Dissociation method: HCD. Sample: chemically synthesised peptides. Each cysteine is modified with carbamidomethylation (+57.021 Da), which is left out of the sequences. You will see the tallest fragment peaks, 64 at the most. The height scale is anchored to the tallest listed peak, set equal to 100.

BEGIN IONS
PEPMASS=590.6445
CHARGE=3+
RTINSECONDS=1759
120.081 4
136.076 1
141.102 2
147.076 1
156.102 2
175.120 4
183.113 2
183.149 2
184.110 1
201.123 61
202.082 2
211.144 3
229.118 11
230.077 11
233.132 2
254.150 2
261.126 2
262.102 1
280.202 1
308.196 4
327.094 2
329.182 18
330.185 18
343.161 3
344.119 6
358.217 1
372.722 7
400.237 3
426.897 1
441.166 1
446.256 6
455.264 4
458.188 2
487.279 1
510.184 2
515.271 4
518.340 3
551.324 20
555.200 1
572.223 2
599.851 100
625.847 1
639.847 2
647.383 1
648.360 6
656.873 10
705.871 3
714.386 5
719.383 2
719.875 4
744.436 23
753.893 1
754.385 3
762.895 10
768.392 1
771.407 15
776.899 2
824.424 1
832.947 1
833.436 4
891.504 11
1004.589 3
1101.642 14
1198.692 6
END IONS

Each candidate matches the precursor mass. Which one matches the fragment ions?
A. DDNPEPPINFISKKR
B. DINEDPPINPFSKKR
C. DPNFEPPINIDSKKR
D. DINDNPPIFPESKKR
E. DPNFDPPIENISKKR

The answer is DINDNPPIFPESKKR, option D. In terms of matched b and y ions, the counts are 2 for A, 6 for B, 2 for C, 18 for D and 2 for E.

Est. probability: 99%
Peak labels:
599.851,y10^2
201.123,a2
744.436,y6
551.324,y9^2
771.407,y13^2
1101.642,y9
229.118,b2
230.077,int. ND
891.504,y7
762.895,y13-NH3^2
656.873,y11^2
372.722,y6^2
648.360,y11-NH3^2
446.256,y7^2
1198.692,y10
344.119,int. NDN
714.386,y12^2
175.120,y1
120.081,imm(F)
308.196,int. PPI
455.264,int. PPIF
343.161,b3
1004.589,y8
705.871,y12-NH3^2
211.144,int. PI
518.340,y4
458.188,b4
183.149,int. PI-CO
202.082,int. ND-CO
647.383,y5
441.166,b4-NH3
555.200,b5-NH3